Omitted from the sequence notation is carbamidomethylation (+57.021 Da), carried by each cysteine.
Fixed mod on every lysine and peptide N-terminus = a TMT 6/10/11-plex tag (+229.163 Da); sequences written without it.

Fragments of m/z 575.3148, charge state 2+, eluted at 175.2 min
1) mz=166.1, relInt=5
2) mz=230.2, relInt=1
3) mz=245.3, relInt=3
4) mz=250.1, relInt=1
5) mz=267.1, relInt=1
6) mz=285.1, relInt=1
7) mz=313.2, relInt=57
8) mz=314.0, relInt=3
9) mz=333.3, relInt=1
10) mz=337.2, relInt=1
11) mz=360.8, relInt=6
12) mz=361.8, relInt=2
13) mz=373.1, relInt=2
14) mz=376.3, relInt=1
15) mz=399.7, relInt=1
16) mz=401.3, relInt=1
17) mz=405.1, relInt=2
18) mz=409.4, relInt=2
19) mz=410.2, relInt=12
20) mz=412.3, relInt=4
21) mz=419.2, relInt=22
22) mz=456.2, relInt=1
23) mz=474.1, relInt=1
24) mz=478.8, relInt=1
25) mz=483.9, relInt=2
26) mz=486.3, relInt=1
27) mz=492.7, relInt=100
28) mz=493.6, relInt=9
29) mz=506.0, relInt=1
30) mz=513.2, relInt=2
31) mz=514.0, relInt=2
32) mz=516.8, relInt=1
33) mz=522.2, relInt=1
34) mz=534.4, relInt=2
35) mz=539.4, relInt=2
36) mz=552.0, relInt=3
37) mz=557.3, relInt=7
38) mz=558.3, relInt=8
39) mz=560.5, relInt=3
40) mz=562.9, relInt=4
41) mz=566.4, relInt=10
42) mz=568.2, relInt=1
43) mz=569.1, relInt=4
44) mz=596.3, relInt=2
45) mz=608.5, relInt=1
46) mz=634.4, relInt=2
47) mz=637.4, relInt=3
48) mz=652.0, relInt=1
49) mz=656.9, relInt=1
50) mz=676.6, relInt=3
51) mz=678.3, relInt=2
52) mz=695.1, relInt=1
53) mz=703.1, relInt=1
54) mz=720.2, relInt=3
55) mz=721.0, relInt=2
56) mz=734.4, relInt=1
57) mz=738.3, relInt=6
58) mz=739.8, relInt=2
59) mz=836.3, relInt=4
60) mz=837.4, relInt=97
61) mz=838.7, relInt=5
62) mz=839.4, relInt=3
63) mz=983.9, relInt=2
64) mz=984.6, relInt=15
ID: MIYTVFF
Certainty: almost certain
Modifications: only the fixed ones; Formula: C55[13C]4H85N8[15N]O12S; Calculated mass: 1148.6143 Da; Error: +0.7 ppm; Explained intensity: 44%; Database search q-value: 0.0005; Protein match: Beta-lactamase (PAPYR_4976, A0ABQ8UL67); Organism: Paratrimastix pyriformis; Observed mass: 1148.615 Da; Order not shown by the fragments: M1-I2
Matched peaks: b5 837.4, y2 313.2, b6 984.6, p-H2O(2+) 566.4, b4 738.3, y1 166.1, y3 412.3, y5 676.6, b3 637.4

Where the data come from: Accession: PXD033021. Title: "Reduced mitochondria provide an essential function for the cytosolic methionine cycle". The sample analysed here came from Paratrimastix pyriformis. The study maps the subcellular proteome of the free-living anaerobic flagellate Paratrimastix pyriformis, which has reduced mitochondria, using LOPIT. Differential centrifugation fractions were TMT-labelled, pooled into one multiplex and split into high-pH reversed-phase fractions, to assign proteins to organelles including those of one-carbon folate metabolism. Experimental condition: material: cells; tmt channels: differential centrifugation subcellular fractions (LOPIT). For digestion, trypsin was used. Fragmentation was carried out by CID, with Orbitrap Fusion as the instrument. Expect fragment mass errors of up to 0.5 m/z.